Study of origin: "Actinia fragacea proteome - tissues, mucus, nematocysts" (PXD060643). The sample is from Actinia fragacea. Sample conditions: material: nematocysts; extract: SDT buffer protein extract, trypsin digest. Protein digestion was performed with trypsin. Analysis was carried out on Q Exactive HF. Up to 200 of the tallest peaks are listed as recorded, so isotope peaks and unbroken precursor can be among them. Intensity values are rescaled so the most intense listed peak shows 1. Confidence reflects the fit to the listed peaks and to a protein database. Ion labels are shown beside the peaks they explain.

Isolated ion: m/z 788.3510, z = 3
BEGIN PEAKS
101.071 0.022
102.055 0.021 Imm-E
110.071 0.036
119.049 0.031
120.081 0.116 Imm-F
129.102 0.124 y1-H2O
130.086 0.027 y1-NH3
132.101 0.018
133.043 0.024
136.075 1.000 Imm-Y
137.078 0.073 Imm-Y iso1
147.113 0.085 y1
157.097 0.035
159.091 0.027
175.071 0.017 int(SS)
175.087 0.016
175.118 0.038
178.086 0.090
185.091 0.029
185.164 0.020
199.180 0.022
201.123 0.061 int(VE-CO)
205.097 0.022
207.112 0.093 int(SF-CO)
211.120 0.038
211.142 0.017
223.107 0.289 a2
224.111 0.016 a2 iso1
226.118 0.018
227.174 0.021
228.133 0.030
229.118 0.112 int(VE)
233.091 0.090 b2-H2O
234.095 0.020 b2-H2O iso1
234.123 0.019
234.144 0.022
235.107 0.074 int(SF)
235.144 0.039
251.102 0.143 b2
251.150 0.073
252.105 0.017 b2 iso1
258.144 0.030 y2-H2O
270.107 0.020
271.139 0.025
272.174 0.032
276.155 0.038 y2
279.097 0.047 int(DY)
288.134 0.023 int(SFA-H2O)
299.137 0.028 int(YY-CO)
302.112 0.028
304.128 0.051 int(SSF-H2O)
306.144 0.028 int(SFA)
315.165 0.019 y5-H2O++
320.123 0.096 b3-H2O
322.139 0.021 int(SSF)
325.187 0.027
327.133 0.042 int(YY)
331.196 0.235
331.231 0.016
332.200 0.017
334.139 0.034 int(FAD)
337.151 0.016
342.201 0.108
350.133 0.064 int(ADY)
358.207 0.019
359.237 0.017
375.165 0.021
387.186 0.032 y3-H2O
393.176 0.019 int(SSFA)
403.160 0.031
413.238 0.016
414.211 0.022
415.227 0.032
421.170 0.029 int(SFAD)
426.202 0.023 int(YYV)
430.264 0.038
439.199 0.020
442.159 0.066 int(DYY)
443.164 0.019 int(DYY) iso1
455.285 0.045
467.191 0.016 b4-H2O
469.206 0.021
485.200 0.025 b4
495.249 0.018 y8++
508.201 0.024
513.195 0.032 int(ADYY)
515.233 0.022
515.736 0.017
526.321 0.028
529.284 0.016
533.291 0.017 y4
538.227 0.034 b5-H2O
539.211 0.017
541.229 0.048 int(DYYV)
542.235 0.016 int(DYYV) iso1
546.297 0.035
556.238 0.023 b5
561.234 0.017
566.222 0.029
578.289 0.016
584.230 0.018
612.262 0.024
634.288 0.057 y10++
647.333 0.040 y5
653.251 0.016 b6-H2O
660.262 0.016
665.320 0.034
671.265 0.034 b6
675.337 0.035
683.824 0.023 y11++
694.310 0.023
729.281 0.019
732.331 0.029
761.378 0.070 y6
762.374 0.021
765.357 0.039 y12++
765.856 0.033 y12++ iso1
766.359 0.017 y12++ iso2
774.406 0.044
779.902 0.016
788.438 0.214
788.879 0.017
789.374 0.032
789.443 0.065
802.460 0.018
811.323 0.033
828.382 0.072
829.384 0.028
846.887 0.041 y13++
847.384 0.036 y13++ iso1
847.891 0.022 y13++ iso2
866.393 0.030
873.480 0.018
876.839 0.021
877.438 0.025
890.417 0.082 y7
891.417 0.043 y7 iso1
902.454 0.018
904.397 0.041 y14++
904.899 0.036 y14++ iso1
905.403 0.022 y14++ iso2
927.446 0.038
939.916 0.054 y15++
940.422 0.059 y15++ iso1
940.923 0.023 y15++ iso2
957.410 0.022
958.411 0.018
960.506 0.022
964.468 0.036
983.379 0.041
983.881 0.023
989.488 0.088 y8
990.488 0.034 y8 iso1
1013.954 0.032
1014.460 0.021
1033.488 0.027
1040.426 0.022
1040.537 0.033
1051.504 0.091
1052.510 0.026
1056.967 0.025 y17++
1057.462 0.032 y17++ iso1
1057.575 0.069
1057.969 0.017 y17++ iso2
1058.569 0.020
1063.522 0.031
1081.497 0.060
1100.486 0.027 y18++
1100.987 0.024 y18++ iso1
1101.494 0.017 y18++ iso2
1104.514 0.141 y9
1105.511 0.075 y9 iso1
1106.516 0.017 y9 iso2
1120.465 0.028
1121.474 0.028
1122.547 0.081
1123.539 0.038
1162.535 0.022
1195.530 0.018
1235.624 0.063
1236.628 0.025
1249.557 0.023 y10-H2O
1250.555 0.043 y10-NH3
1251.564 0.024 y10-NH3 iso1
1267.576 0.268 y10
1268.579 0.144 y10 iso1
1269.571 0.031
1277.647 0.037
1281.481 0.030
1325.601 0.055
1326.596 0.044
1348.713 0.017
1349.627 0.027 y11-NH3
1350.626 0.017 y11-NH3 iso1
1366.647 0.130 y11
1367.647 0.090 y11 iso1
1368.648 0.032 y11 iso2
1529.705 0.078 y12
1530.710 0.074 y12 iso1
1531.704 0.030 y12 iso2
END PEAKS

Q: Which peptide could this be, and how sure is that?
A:
1) YSSFADYYVYDVENNKEEK | 99%

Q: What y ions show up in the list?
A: y1, y2, y4, y5, y6, y7, y8, y9, y10, y11, y12, y13, y14, y15, y17 and y18.

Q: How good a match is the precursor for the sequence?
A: m/z calculated: 788.3499. Resulting error: +1.5 ppm.

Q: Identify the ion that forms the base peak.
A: The m/z 136.075 peak is Imm-Y, meaning the immonium ion of tyrosine.

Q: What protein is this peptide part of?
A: Prolyl endopeptidase FAP-like isoform X1 (LOC116288625, A0A6P8HFE3, Actinia tenebrosa), residues 173 to 191.